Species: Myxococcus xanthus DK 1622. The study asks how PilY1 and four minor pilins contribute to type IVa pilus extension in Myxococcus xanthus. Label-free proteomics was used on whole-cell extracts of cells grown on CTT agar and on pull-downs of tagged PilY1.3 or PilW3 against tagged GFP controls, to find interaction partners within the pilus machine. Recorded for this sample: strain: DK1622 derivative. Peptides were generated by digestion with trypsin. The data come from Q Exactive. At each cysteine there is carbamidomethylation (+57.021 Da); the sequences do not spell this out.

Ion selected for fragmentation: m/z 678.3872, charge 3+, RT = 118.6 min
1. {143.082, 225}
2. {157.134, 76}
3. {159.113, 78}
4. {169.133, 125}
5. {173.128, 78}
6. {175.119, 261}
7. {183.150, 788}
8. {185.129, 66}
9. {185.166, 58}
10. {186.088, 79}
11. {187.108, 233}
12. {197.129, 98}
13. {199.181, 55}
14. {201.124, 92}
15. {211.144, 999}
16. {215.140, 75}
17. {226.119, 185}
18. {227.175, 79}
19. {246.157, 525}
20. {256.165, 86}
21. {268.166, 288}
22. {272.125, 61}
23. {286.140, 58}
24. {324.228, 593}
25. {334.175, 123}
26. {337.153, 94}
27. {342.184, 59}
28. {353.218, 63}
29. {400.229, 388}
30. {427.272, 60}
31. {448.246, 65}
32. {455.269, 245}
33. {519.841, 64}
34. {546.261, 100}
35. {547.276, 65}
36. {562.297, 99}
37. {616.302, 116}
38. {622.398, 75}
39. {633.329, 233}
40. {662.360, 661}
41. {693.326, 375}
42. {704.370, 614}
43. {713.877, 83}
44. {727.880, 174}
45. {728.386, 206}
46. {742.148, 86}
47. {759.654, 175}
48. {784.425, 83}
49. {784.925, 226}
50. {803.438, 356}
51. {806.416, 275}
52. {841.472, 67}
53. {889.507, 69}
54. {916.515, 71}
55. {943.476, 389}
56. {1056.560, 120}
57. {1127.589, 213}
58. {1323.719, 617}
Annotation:
| m/z | ion |
|---|---|
| 175.119 | y1 |
| 246.157 | y2 |
| 546.261 | y5 |
| 693.326 | y6 |
| 806.416 | y7 |
| 943.476 | y8 |
| 1056.560 | y9 |
| 1127.589 | y10 |
| 1323.719 | y12 |
| 662.360 | y12++ |
| 727.880 | y13++ |
| 784.425 | y14++ |
| 143.082 | b2 |
| 256.165 | b3 |
| 353.218 | b4 |
| 268.166 | int. PVA |
| 324.228 | int. LPL |
| 342.184 | int. LMP |
| 455.269 | int. PLLM |
| 728.386 | y13++ iso1 |
Possible identities:
#1 AALPLLMPVALHIFGQDAR (prob. 50%)
#2 AALPLIMPVALHIFGQDAR (prob. 50%)